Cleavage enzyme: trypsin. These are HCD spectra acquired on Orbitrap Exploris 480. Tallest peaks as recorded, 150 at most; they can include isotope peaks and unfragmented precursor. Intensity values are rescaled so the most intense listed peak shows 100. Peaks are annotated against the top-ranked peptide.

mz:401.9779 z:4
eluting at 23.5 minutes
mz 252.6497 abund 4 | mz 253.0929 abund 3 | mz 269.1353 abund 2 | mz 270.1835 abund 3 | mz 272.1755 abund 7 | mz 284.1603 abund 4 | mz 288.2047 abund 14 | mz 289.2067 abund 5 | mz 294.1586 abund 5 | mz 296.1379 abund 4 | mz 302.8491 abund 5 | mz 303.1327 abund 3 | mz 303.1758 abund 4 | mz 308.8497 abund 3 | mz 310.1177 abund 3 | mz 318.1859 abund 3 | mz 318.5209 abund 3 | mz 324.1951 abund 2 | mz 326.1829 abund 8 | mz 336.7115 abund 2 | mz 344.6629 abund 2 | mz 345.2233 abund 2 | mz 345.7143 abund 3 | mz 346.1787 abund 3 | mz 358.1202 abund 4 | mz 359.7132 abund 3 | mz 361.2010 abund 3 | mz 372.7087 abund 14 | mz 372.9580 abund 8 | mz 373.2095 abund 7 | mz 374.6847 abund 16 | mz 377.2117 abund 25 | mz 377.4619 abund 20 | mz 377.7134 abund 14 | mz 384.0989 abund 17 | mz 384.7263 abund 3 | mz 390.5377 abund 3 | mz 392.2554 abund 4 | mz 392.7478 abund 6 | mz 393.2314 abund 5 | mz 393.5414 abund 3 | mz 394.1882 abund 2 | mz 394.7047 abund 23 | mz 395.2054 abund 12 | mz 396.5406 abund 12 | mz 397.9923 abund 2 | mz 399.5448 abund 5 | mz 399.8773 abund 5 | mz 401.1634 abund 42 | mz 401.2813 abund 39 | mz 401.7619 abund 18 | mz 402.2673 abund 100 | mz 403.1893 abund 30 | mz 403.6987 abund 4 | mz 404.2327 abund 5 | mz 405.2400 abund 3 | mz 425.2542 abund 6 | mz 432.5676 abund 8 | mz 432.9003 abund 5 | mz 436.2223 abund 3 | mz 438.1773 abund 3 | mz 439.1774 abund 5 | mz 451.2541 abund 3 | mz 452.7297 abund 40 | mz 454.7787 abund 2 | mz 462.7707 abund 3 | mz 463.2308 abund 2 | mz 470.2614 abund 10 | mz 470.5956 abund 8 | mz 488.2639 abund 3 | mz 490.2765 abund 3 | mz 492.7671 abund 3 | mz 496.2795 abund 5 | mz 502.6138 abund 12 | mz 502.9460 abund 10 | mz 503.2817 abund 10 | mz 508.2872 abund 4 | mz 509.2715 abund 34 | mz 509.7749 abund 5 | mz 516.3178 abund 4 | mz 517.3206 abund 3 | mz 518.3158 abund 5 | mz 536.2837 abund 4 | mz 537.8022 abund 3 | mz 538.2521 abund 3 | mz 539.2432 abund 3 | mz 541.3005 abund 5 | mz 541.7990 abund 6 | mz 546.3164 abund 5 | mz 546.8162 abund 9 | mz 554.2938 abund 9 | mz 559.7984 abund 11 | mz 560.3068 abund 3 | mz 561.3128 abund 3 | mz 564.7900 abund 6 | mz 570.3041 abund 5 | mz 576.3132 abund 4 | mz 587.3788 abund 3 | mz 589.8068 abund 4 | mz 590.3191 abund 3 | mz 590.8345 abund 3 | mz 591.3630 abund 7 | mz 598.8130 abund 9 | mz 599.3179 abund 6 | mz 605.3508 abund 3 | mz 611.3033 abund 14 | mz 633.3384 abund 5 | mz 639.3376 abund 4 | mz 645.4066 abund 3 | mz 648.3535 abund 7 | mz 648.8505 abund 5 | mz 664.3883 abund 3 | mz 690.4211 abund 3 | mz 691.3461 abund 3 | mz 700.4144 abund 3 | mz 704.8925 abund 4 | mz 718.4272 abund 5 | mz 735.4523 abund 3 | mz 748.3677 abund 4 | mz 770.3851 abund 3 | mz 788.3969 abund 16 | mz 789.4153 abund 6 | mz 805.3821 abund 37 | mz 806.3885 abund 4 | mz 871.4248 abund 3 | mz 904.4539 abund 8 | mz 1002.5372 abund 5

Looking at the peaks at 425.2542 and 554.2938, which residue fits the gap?
The gap amounts to 129.0396; the matching residue is glutamate (E) at residue mass 129.0426.

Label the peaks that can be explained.
270.1835 LVG internal, 294.1586 VGH internal, 296.1379 GHT internal, 326.1829 y3, 346.1787 y6 2+, 377.2117 y14 4+, 377.4619 y14 4+ iso1, 377.7134 y14 4+ iso2, 394.7047 y7 2+, 395.2054 VGHT internal, 399.5448 y11 3+, 399.8773 y11 3+ iso1, 425.2542 y4, 432.5676 y12 3+, 432.9003 y12 3+ iso1, 451.2541 y8 2+, 463.2308 PHEV internal, 470.2614 y13 3+, 470.5956 y13 3+ iso1, 492.7671 y9-H2O 2+, 502.6138 y14 3+, 502.9460 y14 3+ iso1, 503.2817 y14 3+ iso2, 536.2837 y5-H2O, 554.2938 y5, 570.3041 y10 2+, 576.3132 PHEVL internal, 589.8068 y11-H2O 2+, 590.8345 b11 2+, 598.8130 y11 2+, 599.3179 y11 2+ iso1, 633.3384 PHEVLG internal, 639.3376 y12-H2O 2+, 648.3535 y12 2+, 648.8505 y12 2+ iso1, 691.3461 y6, 704.8925 y13 2+, 770.3851 y7-H2O, 788.3969 y7, 1002.5372 y9

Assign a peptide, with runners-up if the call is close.
VPLVGHTIPHEVLGH [near certain]